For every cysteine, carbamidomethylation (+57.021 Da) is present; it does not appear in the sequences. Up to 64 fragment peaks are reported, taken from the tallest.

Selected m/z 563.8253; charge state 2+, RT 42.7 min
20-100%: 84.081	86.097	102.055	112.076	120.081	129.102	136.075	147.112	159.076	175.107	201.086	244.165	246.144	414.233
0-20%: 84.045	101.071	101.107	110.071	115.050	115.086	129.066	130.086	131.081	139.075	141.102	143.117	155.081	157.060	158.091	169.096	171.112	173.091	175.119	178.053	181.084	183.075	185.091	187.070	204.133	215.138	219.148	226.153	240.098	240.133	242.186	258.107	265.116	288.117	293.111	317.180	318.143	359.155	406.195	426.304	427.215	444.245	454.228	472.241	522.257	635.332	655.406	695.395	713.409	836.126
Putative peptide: QTLELANIPK (highly likely, 90%)
Mods: none; Monoisotopic mass: 1125.6394 Da; Precursor mass error: -3.0 ppm; Explained intensity: 34%; Backbone bonds with an ion: 3 of 9; From protein: Anti-sigma factor antagonist (NITMOv2_2128, A0A0K2GC64); Residues: 86-95; Observed mass: 1125.636 Da; Stretches of unproven order: Q1-E4, L5-I8
Fragment assignments:
* 84.045 = imm(E-H2O)
* 84.081 = imm(K-NH3)
* 86.097 = imm(L/I)
* 101.071 = a1
* 101.107 = imm(K)
* 102.055 = imm(E)
* 129.102 = y1-H2O
* 130.086 = y1-NH3
* 147.112 = y1
* 226.153 = y2-H2O
* 244.165 = y2
* 444.245 = a4
* 454.228 = b4-H2O
* 472.241 = b4
* 655.406 = y6

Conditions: The sample was prepared from Nitrospira moscoviensis. Sample details: run type: fraction series; strain: M-1; genome: NZ_CP011801.1; material: cells; medium: NOB mineral salts medium with nitrite; setting: membrane bioreactor, steady state; extract: soluble protein fraction, high pH reversed-phase fractionated; fraction: high pH fraction 3. The digest was prepared with trypsin. MS/MS acquired on Q Exactive.